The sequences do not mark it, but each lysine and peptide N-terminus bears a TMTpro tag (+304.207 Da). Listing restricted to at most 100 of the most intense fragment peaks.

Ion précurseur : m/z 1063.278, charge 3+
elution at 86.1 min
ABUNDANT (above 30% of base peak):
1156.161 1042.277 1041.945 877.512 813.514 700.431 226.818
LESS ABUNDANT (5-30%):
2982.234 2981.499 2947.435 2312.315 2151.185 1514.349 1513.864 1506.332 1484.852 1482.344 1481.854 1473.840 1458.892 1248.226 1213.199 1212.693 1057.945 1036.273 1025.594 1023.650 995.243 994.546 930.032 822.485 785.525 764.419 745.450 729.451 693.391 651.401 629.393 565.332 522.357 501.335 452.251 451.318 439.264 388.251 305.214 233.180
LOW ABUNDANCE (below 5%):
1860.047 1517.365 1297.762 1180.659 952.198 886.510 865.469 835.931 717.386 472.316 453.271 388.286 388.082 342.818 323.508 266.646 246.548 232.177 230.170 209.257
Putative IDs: {"M(+15.99)LQALPLIESGAADKFNLEAK": "confident, 99%"}
PTMs: oxidation on M1; Molecular formula: C125[13C]21H242N28[15N]6O41S; Monoisotopic mass: 3186.8144 Da; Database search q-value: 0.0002; Protein: Asparaginase (Bd2485, Q6MKB9); Position in protein: 81-101; Observed mass: 3186.812 Da
Fragment matches:
1042.277 p-CH4SO+++ isotope
813.514 b5-CH4SO
877.512 b5
1041.945 p-CH4SO+++
1156.161 y16++
700.431 b4-CH4SO
729.451 y7++
764.419 b4
522.357 y2
452.251 b1
451.318 y1
693.391 b3
1025.594 y6
565.332 b2
1213.199 b17++ isotope
930.032 y12++
629.393 b3-CH4SO
651.401 y3
305.214 whole tag
822.485 y9++
1023.650 b7-CH4SO
994.546 y13++
1473.840 b11
1212.693 b17++
501.335 b2-CH4SO
1248.226 y18++
886.510 y11++
453.271 PLIE internal

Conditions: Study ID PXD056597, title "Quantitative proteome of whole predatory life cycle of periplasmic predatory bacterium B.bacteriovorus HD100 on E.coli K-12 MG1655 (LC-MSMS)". The sample derives from Bdellovibrio bacteriovorus HD100. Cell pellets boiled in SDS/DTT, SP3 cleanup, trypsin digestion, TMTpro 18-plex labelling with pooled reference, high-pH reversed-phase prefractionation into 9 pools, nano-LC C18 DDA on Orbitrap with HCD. The sample: strain: HD100 and K-12 MG1655; material: cell pellet; genotype: wild type; medium: Ca/HEPES buffer. Cleaved with trypsin. Mass spectrometer used: Orbitrap Fusion Lumos.